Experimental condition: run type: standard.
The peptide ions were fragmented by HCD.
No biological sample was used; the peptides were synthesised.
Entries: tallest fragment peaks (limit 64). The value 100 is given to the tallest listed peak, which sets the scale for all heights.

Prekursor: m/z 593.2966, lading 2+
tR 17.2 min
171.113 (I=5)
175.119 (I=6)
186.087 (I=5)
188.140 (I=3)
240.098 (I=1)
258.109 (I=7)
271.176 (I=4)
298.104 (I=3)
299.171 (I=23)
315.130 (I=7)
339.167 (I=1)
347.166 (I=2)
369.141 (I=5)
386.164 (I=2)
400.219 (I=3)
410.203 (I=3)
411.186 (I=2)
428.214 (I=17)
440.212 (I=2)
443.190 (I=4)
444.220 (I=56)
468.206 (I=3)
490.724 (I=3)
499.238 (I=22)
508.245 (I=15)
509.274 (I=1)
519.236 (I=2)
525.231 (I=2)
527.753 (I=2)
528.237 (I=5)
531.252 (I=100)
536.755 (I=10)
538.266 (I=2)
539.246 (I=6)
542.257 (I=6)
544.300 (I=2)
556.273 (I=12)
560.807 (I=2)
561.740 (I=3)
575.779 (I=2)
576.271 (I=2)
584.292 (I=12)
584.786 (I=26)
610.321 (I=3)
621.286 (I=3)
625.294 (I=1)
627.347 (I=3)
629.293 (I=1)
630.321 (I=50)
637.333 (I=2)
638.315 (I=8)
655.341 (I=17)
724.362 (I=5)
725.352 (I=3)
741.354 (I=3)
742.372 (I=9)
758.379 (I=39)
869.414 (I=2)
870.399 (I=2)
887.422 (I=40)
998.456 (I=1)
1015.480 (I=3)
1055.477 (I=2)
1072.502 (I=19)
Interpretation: IGQEQVSPGDR
Probability: 0.99
Also possible: none
PTMs: none | Chemical formula: C48H80N16O19 | Theoretical neutral mass: 1184.5786 Da | Backbone bonds with an ion: 9 of 10 | Observed mass: 1184.579 Da | Order not shown by the fragments: G9-D10
Marked peaks:
171.113 (I=5) b2
175.119 (I=6) y1
186.087 (I=5) int(GQ)
188.140 (I=3) none
240.098 (I=1) int(QE-H2O)
258.109 (I=7) int(QE)
271.176 (I=4) a3
298.104 (I=3) none
299.171 (I=23) b3
315.130 (I=7) int(GQE)
339.167 (I=1) none
347.166 (I=2) y3
369.141 (I=5) none
386.164 (I=2) int(QEQ)
400.219 (I=3) a4
410.203 (I=3) b4-H2O
411.186 (I=2) b4-NH3
428.214 (I=17) b4
440.212 (I=2) none
443.190 (I=4) int(GQEQ)
444.220 (I=56) y4
468.206 (I=3) none
490.724 (I=3) none
499.238 (I=22) y9-H2O++
508.245 (I=15) y9++
509.274 (I=1) none
519.236 (I=2) none
525.231 (I=2) none
527.753 (I=2) y10-H2O++
528.237 (I=5) y10-NH3++
531.252 (I=100) y5
536.755 (I=10) y10++
538.266 (I=2) b5-H2O
539.246 (I=6) b5-NH3
542.257 (I=6) none
544.300 (I=2) none
556.273 (I=12) b5
560.807 (I=2) none
561.740 (I=3) none
575.779 (I=2) none
576.271 (I=2) none
584.292 (I=12) p-H2O++
584.786 (I=26) p-NH3++
610.321 (I=3) none
621.286 (I=3) none
625.294 (I=1) none
627.347 (I=3) a6
629.293 (I=1) none
630.321 (I=50) y6
637.333 (I=2) b6-H2O
638.315 (I=8) b6-NH3
655.341 (I=17) b6
724.362 (I=5) b7-H2O
725.352 (I=3) b7-NH3
741.354 (I=3) y7-NH3
742.372 (I=9) b7
758.379 (I=39) y7
869.414 (I=2) y8-H2O
870.399 (I=2) y8-NH3
887.422 (I=40) y8
998.456 (I=1) y9-NH3
1015.480 (I=3) y9
1055.477 (I=2) y10-NH3
1072.502 (I=19) y10